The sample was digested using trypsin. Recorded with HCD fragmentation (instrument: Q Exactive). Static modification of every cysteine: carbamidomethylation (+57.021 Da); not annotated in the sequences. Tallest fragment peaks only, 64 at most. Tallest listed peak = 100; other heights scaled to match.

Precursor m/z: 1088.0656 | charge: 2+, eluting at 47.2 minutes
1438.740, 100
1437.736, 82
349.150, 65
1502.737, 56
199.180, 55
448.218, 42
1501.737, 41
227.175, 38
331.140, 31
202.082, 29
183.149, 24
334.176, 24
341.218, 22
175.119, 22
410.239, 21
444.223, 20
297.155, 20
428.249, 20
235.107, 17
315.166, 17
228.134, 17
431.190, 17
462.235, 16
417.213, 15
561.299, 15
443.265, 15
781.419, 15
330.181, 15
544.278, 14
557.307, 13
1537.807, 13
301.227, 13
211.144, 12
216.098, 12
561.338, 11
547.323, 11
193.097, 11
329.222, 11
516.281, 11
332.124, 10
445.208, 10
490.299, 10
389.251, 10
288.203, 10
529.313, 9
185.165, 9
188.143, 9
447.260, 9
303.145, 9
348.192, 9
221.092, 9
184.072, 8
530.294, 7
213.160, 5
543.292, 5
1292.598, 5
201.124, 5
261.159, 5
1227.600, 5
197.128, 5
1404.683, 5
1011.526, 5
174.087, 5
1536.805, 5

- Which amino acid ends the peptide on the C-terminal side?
  R, that is, arginine.

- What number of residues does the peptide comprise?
  19 residues in total.

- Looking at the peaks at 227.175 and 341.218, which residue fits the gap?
  Gap: 114.043 | Match: asparagine (N) | Residue mass: 114.043

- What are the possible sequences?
  IINSFVPLSEM(+15.99)FGYATTLR, confident

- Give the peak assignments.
  y1: 175.119
a2: 199.180
b2: 227.175
y2: 288.203
INS-H2O internal: 297.155
INS internal: 315.166
NSF-H2O internal: 331.140
SFV internal: 334.176
b3: 341.218
NSF internal: 349.150
y3: 389.251
b4-H2O: 410.239
b4: 428.249
NSFV internal: 448.218
INSF internal: 462.235
y4: 490.299
b5-H2O: 557.307
y5: 561.338
y7: 781.419
y9-CH4SO: 1011.526
y11-CH4SO: 1227.600
y12: 1404.683
y13-CH4SO: 1437.736
y13-CH4SO isotope: 1438.740
y13: 1501.737
y13 isotope: 1502.737
y14-CH4SO: 1536.805

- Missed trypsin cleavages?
  Count: 0.